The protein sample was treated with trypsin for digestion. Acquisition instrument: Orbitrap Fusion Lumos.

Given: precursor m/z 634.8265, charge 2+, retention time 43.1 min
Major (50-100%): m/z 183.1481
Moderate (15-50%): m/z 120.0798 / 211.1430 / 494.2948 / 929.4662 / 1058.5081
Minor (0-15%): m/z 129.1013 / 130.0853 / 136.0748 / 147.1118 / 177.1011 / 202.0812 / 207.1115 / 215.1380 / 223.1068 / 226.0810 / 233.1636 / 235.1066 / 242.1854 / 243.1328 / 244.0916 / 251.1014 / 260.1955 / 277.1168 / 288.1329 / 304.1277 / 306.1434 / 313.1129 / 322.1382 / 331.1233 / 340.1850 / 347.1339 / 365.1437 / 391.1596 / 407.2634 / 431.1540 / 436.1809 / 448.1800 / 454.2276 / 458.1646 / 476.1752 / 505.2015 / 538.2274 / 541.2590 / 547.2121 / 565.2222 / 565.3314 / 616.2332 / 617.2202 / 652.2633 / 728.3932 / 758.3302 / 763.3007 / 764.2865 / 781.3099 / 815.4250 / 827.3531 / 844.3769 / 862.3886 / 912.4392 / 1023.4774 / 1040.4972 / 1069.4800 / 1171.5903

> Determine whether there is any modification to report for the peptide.
None.

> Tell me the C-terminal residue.
Lysine, i.e. K.

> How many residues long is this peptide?
The peptide has 11 residues.

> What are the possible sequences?
#1 PIENSYASFLK	99%

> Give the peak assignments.
y_1 147.1118, y_2 260.1955, y_3 407.2634, y_4 494.2948, y_5 565.3314, y_6 728.3932, y_7 815.4250, y_8 929.4662, y_9 1058.5081, y_10 1171.5903, b_2 211.1430, b_3 340.1850, b_4 454.2276, b_5 541.2590, b_8 862.3886, y_1-H2O 129.1013, y_1-NH3 130.0853, y_2-H2O 242.1854, y_8-NH3 912.4392, y_9-H2O 1040.4972, b_7-NH3 758.3302, b_8-H2O 844.3769, a_2 183.1481, int. NS 202.0812, int. YA-CO 207.1115, int. IE-CO 215.1380, int. SY-CO 223.1068, int. EN-H2O 226.0810, int. YA 235.1066, int. IE 243.1328, int. EN 244.0916, int. SY 251.1014, int. ASF-H2O 288.1329, int. SYA-H2O 304.1277, int. ASF 306.1434, int. ENS-H2O 313.1129, int. SYA 322.1382, int. ENS 331.1233, int. NSY-H2O 347.1339, int. NSY 365.1437, int. NSYA 436.1809, Imm-F 120.0798, Imm-Y 136.0748

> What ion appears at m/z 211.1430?
The peak at m/z 211.1430 is assigned to b_2, which represents the first 2 residues (PI), charge 1+.

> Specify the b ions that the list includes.
b2, b3, b4, b5 and b8.